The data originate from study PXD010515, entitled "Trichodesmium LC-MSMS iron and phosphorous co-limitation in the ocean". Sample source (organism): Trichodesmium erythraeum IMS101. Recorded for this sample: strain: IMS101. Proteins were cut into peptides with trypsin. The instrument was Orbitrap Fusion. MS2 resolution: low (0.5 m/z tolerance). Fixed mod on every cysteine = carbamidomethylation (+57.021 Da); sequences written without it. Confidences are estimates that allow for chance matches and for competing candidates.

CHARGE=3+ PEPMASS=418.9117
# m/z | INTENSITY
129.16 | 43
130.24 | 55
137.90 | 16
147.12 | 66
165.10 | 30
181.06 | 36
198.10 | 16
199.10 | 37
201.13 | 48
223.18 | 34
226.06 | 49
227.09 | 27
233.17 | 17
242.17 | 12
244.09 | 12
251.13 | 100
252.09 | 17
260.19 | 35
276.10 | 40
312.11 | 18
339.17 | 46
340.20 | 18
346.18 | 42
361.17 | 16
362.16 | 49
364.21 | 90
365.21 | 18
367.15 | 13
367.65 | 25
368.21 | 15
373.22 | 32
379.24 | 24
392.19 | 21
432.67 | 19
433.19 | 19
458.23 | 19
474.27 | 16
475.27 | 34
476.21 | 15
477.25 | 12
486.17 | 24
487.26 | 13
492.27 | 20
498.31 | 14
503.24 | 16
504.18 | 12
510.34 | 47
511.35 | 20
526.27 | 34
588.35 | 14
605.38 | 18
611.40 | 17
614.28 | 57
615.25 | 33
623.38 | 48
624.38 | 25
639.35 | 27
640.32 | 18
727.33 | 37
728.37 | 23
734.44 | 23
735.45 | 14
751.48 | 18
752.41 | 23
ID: QDIFQIHLIK
Assignment confidence: 99%
Modifications: none; Theoretical neutral mass: 1253.7132 Da; Precursor error: +0.1 ppm; Share of listed intensity explained: 30%; Cleavages seen: 6 of 9; From protein: Uncharacterized AAA domain-containing protein ycf46 (Tery_1047, Q117A5); Residues: 405-414; Organism: Trichodesmium erythraeum; Residues the ladder does not order: Q1-D2, I3-F4, H7-L8
Assigned peaks: 364.21 is b6-18^2+, 147.12 is y1, 226.06 is b2-18, 623.38 is y5, 510.34 is y4, 339.17 is b3-18, 260.19 is y2, 373.22 is y3 or b6^2+, 624.38 is y5 isotope, 492.27 is y4-18, 511.35 is y4 isotope, 751.48 is y6, 312.11 is y5^2+, 498.31 is b8^2+, 242.17 is y2-18, 244.09 is b2